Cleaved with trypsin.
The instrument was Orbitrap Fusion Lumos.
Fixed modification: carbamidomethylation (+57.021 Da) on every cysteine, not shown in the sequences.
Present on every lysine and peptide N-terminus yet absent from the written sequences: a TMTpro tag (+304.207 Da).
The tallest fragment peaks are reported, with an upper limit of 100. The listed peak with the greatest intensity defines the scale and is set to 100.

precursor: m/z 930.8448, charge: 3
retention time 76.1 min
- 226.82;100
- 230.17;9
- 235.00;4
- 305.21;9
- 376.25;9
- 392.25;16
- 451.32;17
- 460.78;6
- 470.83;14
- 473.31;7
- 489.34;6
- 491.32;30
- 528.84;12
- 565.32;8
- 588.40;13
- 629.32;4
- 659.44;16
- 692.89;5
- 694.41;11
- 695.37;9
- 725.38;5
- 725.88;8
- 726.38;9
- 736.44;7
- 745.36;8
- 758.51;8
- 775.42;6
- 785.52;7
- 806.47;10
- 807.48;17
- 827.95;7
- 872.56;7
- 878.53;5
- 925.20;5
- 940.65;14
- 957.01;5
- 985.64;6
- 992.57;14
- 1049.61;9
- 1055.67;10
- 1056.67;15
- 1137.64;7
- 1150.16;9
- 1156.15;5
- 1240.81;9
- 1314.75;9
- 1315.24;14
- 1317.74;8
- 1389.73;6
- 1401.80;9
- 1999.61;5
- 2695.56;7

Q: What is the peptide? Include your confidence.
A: {"ALVAVNLASEEPYHNALNEK": "firm"}

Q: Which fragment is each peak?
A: y(1) (451.32); y(4) (807.48); b(4) (659.44); b(8) (1056.67); y(6) (992.57); b(3) (588.40); y(3) (694.41); tag ion (305.21); y(9)^2+ (695.37); b(1) (376.25); b(11) (1401.80); b(5) (758.51); y(7)^2+ (565.32); b(6) (872.56); b(7) (985.64); b(2) (489.34); y(9) (1389.73); b(15)^2+ (957.01); y(5) (878.53)

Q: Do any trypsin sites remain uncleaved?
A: Zero.

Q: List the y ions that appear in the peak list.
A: y1, y3, y4, y5, y6, y7 and y9.

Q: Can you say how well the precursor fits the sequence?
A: We calculate m/z 930.8476, so the error is -3.0 ppm.